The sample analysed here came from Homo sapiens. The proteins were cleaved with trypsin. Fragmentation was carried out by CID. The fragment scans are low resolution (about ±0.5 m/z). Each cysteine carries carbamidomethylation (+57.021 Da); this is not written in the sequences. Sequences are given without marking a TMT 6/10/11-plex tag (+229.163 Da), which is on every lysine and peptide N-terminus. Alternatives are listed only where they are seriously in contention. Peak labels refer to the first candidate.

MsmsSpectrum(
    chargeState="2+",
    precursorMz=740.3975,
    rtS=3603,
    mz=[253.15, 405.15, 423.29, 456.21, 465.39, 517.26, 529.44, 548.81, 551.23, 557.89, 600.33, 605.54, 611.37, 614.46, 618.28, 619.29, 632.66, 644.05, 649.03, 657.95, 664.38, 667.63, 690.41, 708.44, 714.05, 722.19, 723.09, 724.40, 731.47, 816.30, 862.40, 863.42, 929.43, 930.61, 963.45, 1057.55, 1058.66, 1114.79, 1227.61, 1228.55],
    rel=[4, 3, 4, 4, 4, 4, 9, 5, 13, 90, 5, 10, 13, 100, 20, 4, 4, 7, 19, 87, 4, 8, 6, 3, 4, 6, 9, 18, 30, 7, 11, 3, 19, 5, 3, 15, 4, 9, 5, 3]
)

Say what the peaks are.
253.15: y2, 405.15: y4-H2O, 423.29: y4, 517.26: b3, 551.23: y5, 600.33: b4-H2O, 618.28: b4, 619.29: b4 isotope, 664.38: y6, 731.47: precursor-H2O++, 816.30: b6, 862.40: y8, 863.42: y8 isotope, 929.43: b7, 930.61: b7 isotope, 963.45: y9, 1057.55: b8, 1058.66: b8 isotope, 1227.61: b10, 1228.55: b10 isotope

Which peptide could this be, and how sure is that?
ASETPTLQGLSF - almost certain, 99%

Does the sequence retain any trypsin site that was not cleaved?
No.

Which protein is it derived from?
ATP-binding cassette sub-family C member 4 (ABCC4, O15439), residues 422 to 433.

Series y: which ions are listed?
y2, y4, y5, y6, y8 and y9.

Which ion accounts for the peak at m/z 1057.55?
The peak at m/z 1057.55 belongs to b8, i.e. the first 8 residues (ASETPTLQ), charge 1+.